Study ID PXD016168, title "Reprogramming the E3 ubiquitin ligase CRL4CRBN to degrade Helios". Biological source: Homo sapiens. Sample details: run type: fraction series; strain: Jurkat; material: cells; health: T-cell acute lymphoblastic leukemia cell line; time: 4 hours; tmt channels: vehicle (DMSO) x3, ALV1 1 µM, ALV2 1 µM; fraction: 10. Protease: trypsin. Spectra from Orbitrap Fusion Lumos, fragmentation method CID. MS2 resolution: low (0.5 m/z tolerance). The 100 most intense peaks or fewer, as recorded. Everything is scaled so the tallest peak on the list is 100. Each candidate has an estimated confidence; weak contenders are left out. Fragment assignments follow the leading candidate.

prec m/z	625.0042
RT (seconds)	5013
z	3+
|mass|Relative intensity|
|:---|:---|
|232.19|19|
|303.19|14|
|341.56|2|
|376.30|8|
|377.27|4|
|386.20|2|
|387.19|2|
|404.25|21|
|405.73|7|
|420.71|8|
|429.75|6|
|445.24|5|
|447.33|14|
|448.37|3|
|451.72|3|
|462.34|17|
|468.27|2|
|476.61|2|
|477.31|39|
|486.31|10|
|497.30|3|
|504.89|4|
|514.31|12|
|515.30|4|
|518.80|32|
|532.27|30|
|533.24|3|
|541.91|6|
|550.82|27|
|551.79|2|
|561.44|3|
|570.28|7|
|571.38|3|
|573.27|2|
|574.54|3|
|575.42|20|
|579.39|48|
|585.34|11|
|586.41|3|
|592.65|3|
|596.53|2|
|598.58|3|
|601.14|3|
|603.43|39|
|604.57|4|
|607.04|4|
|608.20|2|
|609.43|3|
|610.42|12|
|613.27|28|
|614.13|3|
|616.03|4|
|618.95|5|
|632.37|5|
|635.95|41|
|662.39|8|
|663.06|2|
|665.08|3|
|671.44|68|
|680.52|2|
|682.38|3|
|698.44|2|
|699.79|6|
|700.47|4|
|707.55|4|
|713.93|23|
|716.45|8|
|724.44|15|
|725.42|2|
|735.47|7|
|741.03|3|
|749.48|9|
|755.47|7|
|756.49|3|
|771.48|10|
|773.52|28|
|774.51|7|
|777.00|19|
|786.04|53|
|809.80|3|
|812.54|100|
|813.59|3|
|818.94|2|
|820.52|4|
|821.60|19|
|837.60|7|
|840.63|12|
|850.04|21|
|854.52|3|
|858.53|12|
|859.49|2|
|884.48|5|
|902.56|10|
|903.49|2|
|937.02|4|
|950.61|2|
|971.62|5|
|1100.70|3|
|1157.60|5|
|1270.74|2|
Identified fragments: y2+ (232.19); y3+ (303.19); y4+ (404.25); b2+ (445.24); y9++ (451.72); b8-H2O++ (477.31); b8++ (486.31); a3+ or y5-H2O+ (514.31); y5+ (532.27); y5+ isotope (533.24); b9++ (550.82); b10++ (579.39); y6-H2O+ or a4+ (585.34); y6+ (603.43); y6+ isotope (604.57); b4+ (613.27); b4+ isotope (614.13); b11++ (635.95); b12-H2O++ (662.39); b12++ (671.44); b5-H2O+ (682.38); y7-H2O+ (698.44); b5+ (700.47); y7+ (716.45); b13++ (735.47); y8-H2O+ (755.47); y8-H2O+ isotope (756.49); b6+ (771.48); y8+ (773.52); y8+ isotope (774.51); b14-H2O++ (777.00); b14++ (786.04); b15-H2O++ (812.54); b15++ (821.60); b16++ (850.04); b7+ (858.53); b7+ isotope (859.49); y9-H2O+ (884.48); y9+ (902.56); y9+ isotope (903.49); b8+ (971.62); b9+ (1100.70); b10+ (1157.60); b11+ (1270.74)
Putative peptide: (+229.16)-NTPASASLEGLAQTAGR
Estimated probability: 99%
Other candidates: none
PTMs: a TMT 6/10/11-plex tag on the N-terminus
Calculated mass: 1871.9904 Da
Matched intensity: 70%
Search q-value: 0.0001
Protein: Transmembrane protein 237 (TMEM237, Q96Q45)
Location: 43-59
Taxon: Homo sapiens
Observed mass: 1871.991 Da